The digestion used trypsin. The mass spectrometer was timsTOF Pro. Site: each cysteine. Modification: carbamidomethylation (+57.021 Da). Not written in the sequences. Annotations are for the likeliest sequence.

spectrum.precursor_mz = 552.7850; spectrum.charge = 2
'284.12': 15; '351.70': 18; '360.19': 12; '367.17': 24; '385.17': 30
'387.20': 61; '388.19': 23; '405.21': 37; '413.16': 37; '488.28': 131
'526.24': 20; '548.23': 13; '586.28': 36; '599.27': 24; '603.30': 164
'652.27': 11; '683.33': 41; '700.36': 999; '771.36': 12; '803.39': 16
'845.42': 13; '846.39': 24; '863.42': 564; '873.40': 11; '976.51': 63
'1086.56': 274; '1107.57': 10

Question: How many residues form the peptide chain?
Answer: Residue count: 9.

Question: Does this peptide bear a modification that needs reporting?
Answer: No, there is none to report.

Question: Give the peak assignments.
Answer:
| m/z | ion |
|---|---|
| 488.28 | y4 |
| 603.30 | y5 |
| 700.36 | y6 |
| 863.42 | y7 |
| 976.51 | y8 |
| 405.21 | b3 |
| 586.28 | y5-NH3 |
| 683.33 | y6-NH3 |
| 845.42 | y7-H2O |
| 846.39 | y7-NH3 |
| 387.20 | b3-H2O |
| 388.19 | b3-NH3 |
| 599.27 | b5-H2O |
| 413.16 | int(PDAE) |

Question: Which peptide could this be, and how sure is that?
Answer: QLYPDAELR [0.99]

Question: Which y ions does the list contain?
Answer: y4, y5, y6, y7 and y8.

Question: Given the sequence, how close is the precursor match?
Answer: Taking 552.7878 as the calculated m/z, the error equals -5.1 ppm.

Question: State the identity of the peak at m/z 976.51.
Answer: Ion: y8. m/z: 976.51. Corresponds to the last 8 residues (LYPDAELR), charge 1+.